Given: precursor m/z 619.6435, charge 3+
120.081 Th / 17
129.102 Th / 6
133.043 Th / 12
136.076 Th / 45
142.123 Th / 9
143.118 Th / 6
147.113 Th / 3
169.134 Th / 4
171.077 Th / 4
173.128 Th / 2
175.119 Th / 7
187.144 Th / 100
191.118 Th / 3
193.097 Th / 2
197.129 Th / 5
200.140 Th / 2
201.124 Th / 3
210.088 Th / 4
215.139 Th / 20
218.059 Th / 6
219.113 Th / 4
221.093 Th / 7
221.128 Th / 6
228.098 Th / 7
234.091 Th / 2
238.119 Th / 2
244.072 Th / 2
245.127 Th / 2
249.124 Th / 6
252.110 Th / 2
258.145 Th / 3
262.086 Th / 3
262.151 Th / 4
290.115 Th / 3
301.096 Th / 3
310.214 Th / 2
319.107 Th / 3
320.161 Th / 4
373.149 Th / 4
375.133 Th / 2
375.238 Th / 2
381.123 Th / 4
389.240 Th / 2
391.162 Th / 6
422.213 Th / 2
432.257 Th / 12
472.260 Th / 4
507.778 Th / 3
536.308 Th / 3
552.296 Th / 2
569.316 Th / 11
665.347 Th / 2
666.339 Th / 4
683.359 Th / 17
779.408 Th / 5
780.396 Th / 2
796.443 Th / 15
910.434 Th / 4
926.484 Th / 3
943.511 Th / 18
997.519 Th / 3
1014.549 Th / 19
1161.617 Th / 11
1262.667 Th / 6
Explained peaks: 175.119 y1+, 262.151 y2+, 375.238 y3+, 432.257 y4+, 569.316 y5+, 683.359 y6+, 796.443 y7+, 943.511 y8+, 472.260 y8++, 1014.549 y9+, 507.778 y9++, 1161.617 y10+, 1262.667 y11+, 215.139 b2+, 245.127 y2-NH3+, 665.347 y6-H2O+, 666.339 y6-NH3+, 926.484 y8-NH3+, 997.519 y9-NH3+, 197.129 b2-H2O+, 187.144 a2+, 173.128 internal LS-CO, 191.118 internal FA-CO, 193.097 internal YG-CO, 201.124 internal LS, 218.059 internal GC[Carbamidomethyl], 219.113 internal FA, 221.093 internal YG, 221.128 internal TF-CO, 234.091 internal C[Carbamidomethyl]T-CO, 249.124 internal TF, 252.110 internal NH, 258.145 internal GLS, 262.086 internal C[Carbamidomethyl]T, 301.096 internal GC[Carbamidomethyl]T-H2O, 319.107 internal GC[Carbamidomethyl]T, 320.161 internal TFA, 381.123 internal YGC[Carbamidomethyl], 422.213 internal LNHG, 120.081 imm F, 133.043 imm C(cam), 136.076 imm Y
Possible peptides:
1. TLYGC[Carbamidomethyl]TFAFLNHGLSR, probability 99%
Modified residues: carbamidomethylation on C5; Precursor mass error: +2.5 ppm; Backbone bonds with an ion: 12 of 15; Protein: L-methionine gamma-lyase (megL, Q73KL7); Species: Treponema denticola; Precursor neutral mass: 1855.909 Da

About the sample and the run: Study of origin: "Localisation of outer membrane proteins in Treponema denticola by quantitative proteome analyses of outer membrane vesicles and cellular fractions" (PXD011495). Sample species: Treponema denticola ATCC 35405. Recorded for this sample: strain: ATCC 35405. The digestion used trypsin. Peptides were fragmented with HCD and the spectra were recorded on Q Exactive.